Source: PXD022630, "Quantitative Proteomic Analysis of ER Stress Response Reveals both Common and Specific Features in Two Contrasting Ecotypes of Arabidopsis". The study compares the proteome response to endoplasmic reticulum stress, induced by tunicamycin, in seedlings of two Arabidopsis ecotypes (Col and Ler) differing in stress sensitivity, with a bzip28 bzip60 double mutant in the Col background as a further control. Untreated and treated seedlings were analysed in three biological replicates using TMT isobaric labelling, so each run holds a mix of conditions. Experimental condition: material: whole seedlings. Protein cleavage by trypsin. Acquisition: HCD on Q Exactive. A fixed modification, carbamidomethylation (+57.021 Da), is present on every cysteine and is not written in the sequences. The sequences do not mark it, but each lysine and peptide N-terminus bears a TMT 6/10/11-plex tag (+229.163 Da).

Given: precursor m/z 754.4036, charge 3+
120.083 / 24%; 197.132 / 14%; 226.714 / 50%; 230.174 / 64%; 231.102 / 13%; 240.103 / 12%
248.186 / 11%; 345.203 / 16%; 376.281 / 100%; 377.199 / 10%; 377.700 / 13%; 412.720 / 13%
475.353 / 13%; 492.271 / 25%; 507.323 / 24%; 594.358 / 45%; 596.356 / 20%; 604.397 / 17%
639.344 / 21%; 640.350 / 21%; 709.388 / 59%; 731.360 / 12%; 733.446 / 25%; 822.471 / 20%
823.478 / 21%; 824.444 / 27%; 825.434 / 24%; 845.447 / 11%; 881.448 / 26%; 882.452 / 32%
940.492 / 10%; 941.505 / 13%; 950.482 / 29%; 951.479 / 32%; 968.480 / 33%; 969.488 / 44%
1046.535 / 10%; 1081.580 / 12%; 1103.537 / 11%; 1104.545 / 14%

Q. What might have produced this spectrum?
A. {"DFFNAGSLTEQLDSMK": 0.99}

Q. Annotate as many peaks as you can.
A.
376.281 → y1
230.174 → whole tag
709.388 → y4
594.358 → y3
968.480 → b7
951.479 → b7-H2O 13C
950.482 → b7-H2O
881.448 → b6
492.271 → b2
120.083 → imm F
507.323 → y2
823.478 → y5 13C
639.344 → b3
822.471 → y5
345.203 → b1
231.102 → int(TE)
1081.580 → b8
940.492 → a7

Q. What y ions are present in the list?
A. y1, y2, y3, y4 and y5.

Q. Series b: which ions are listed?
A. b1, b2, b3, b6, b7 and b8.

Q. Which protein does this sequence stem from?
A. Phosphoglucan, water dikinase, chloroplastic (GWD3, Q6ZY51), residues 434 to 449 (other genes whose proteins hold it: 4).